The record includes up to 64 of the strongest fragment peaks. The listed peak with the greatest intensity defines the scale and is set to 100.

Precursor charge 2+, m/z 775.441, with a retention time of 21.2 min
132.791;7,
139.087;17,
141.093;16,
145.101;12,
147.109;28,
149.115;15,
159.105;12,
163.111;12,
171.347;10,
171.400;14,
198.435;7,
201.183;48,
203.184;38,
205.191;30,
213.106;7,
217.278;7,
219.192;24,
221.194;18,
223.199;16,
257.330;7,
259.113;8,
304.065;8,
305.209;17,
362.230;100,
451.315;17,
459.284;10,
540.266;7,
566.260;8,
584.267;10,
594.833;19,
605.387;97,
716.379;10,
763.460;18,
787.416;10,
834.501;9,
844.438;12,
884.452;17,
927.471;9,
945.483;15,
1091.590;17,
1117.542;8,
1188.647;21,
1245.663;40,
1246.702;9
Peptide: (itraq8)-GPP(ox)GSAGTPGK(itraq8)
Match confidence: likely
Precursor neutral mass: 1548.867 Da
What each peak is: 305.209 [cleaved tag], 362.230 [b1], 451.315 [y1], 459.284 [b2], 594.833 [y10^2], 605.387 [y3], 716.379 [b5], 763.460 [y5], 787.416 [b6], 834.501 [y6], 844.438 [b7], 927.471 [b8-18], 945.483 [b8], 1091.590 [y9], 1188.647 [y10]

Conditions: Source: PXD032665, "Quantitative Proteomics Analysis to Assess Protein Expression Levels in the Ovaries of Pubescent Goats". This one is from Capra hircus. Conditions of this sample: strain: Anhui white goat; material: ovary; itraq mix: prepubertal and pubertal ovaries. Digestion of the proteins employed trypsin. The mass spectrometer used for acquisition was Q Exactive HF.